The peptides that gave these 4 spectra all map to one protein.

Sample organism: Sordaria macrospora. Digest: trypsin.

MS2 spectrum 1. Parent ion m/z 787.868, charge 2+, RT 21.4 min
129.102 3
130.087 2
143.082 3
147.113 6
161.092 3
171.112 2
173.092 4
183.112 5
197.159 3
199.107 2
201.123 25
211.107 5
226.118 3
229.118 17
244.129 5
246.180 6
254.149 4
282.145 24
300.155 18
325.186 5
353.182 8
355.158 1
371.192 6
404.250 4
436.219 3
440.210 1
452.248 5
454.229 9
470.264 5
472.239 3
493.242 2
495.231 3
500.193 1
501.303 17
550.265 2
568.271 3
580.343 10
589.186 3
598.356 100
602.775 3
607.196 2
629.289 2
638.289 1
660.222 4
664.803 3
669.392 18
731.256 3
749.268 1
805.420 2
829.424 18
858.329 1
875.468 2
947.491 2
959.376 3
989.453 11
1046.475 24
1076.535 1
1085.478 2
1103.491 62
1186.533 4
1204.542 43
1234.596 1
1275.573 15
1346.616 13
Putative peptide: EVAATGGC(+57.02)C(+57.02)APPGTVK (prob. 99%)
Assigned peaks: y1-H2O 129.102, y1-NH3 130.087, int(AA) 143.082, y1 147.113, int(VA) 171.112, int(AT) 173.092, a2 201.123, b2-H2O 211.107, int(AAT-H2O) 226.118, b2 229.118, int(AAT) 244.129, y2 246.180, b3-H2O 282.145, b3 300.155, b4-H2O 353.182, b4 371.192, y4 404.250, int(PPGTV) 452.248, b5-H2O 454.229, b5 472.239, y9++ 495.231, y5 501.303, b7-H2O 568.271, y6-H2O 580.343, y6 598.356, y12++ 602.775, y13-H2O++ 629.289, y13++ 638.289, y14-H2O++ 664.803, y7 669.392, y8 829.424, b10-H2O 959.376, y9 989.453, y10 1046.475, y11-H2O 1085.478, y11 1103.491, y12-H2O 1186.533, y12 1204.542, y13 1275.573, y14 1346.616

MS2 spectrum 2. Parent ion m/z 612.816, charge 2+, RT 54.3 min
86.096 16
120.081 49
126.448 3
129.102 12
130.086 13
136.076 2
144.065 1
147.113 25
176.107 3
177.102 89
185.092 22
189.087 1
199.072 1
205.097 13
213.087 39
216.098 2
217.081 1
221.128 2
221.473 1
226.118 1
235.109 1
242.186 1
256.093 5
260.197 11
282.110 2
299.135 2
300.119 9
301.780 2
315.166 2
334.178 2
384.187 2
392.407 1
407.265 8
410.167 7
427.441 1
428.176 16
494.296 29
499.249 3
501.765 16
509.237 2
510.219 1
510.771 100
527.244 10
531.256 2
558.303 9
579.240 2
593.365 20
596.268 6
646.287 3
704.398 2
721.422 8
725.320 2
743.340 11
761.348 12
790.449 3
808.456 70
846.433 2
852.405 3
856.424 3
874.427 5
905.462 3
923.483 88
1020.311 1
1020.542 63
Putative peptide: GFPDSQVSFIK (prob. 99%)
Assigned peaks: imm(L/I) 86.096, imm(F) 120.081, y1-H2O 129.102, y1-NH3 130.086, y1 147.113, a2 177.102, int(PD-CO) 185.092, b2 205.097, int(PD) 213.087, int(SQ) 216.098, int(SF) 235.109, y2-H2O 242.186, y2 260.197, int(PDS-H2O) 282.110, int(PDS) 300.119, int(SQV) 315.166, int(VSF) 334.178, y3 407.265, int(PDSQ) 428.176, y4 494.296, y9-H2O++ 501.765, y9++ 510.771, int(PDSQV) 527.244, y5 593.365, y6-NH3 704.398, y6 721.422, y7-H2O 790.449, y7 808.456, y8 923.483, y9 1020.542

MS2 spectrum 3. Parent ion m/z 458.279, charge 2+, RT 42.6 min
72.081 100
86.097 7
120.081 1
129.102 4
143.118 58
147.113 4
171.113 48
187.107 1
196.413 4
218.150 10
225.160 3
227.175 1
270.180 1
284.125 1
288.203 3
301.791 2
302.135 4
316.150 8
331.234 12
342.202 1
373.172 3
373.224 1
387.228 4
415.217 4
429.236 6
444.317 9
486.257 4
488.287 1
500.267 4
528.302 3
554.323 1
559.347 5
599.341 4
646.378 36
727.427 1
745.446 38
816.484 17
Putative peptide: VAVSDILAK (prob. 99%)
Assigned peaks: imm(V) 72.081, imm(L/I) 86.097, y1-H2O 129.102, a2 143.118, y1 147.113, b2 171.113, int(VS) 187.107, y2 218.150, int(IL) 227.175, b3 270.180, int(VSD-H2O) 284.125, int(VSD) 302.135, int(SDI) 316.150, y3 331.234, int(DIL) 342.202, int(AVSD) 373.172, y7++ 373.224, int(VSDI) 415.217, int(SDIL) 429.236, y4 444.317, y5 559.347, y6 646.378, y7-H2O 727.427, y7 745.446, y8 816.484

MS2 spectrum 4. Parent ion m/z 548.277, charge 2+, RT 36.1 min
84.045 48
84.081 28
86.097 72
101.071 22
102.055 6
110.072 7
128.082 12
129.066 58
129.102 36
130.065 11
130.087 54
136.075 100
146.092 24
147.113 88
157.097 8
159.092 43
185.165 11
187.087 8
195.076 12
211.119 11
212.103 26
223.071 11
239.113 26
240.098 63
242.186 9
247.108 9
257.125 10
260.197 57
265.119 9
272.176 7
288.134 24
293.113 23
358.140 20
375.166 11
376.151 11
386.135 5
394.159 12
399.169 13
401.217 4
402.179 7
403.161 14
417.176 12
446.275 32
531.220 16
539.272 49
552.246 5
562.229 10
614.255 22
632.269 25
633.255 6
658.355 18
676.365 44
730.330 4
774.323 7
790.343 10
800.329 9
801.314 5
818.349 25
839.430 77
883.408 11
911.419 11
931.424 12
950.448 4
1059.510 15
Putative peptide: QQYETWLK (prob. 99%)
Assigned peaks: imm(E-H2O) 84.045, imm(K-NH3) 84.081, imm(L/I) 86.097, a1 101.071, imm(E) 102.055, y1-H2O 129.102, y1-NH3 130.087, imm(Y) 136.075, y1 147.113, imm(W) 159.092, b2-H2O 239.113, b2-NH3 240.098, y2-H2O 242.186, b2 257.125, y2 260.197, int(YE-CO) 265.119, int(TW) 288.134, int(YE) 293.113, int(YET-H2O) 376.151, int(YET) 394.159, int(ETW-H2O) 399.169, int(TWL) 401.217, b3-H2O 402.179, b3-NH3 403.161, int(ETW) 417.176, y3 446.275, b4-H2O 531.220, parent-H2O++ 539.272, b5-H2O 632.269, b5-NH3 633.255, y5-H2O 658.355, y5 676.365, b6-H2O 818.349, y6 839.430, b7-H2O 931.424

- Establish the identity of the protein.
  Arsenite methyltransferase (SMACR_03334, A0A8S8ZKX0).

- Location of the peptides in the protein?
  GFPDSQVSFIK (116-126), VAVSDILAK (173-181), QQYETWLK (206-213), EVAATGGCCAPPGTVK (253-268).

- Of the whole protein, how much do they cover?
  Of 375 residues, they cover 44 (12%).